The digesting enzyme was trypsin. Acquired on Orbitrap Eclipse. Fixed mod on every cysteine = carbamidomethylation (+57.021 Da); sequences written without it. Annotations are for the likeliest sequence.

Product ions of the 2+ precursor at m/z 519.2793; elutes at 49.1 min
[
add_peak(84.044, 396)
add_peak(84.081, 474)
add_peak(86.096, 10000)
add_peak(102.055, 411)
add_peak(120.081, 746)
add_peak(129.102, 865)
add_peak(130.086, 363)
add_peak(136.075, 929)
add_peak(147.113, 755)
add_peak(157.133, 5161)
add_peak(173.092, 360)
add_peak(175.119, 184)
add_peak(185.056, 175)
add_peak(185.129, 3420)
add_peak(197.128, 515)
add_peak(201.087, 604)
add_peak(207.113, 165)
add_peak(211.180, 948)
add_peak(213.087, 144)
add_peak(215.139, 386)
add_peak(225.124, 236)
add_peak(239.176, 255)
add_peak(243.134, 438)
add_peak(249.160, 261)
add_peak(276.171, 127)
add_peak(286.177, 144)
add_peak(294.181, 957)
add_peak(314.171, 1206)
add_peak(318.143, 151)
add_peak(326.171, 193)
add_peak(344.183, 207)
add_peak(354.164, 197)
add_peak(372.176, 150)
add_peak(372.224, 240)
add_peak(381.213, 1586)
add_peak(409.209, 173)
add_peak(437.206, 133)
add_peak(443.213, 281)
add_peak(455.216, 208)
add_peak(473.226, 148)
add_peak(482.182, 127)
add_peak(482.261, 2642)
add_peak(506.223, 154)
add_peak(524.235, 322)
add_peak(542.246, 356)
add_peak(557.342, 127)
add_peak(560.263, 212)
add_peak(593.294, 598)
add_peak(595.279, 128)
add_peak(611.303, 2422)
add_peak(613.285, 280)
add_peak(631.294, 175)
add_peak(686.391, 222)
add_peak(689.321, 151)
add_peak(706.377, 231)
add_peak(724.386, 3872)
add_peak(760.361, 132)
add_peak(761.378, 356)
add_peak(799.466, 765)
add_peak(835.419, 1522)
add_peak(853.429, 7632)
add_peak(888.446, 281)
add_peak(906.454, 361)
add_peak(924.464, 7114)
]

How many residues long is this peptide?
Its length is 9 residues.

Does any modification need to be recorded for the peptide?
No reportable modification.

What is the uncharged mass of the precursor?
Neutral mass = 2 × (m/z − 1.00728) = 1036.544 Da.

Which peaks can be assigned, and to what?
147.113 y(1) +K; 294.181 y(2) +F; 381.213 y(3) +S; 482.261 y(4) +T; 611.303 y(5) +E; 724.386 y(6) +L; 853.429 y(7) +E; 924.464 y(8) +A; 185.129 b(2) +IA; 314.171 b(3) +E; 129.102 y(1)-H2O; 130.086 y(1)-NH3; 276.171 y(2)-H2O; 593.294 y(5)-H2O; 706.377 y(6)-H2O; 835.419 y(7)-H2O; 906.454 y(8)-H2O; 157.133 a(2); 286.177 a(3); 173.092 internal AE-CO; 201.087 internal AE; 215.139 internal EL-CO; 225.124 internal EL-H2O; 243.134 internal EL; 326.171 internal LET-H2O; 344.183 internal LET; 354.164 internal ELE-H2O; 372.176 internal ELE; 443.213 internal AELE; 473.226 internal ELET; 84.044 Imm-E-H2O; 84.081 Imm-K-NH3; 86.096 Imm-L/I; 102.055 Imm-E; 120.081 Imm-F

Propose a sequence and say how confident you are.
1) IAELETSFK - 0.99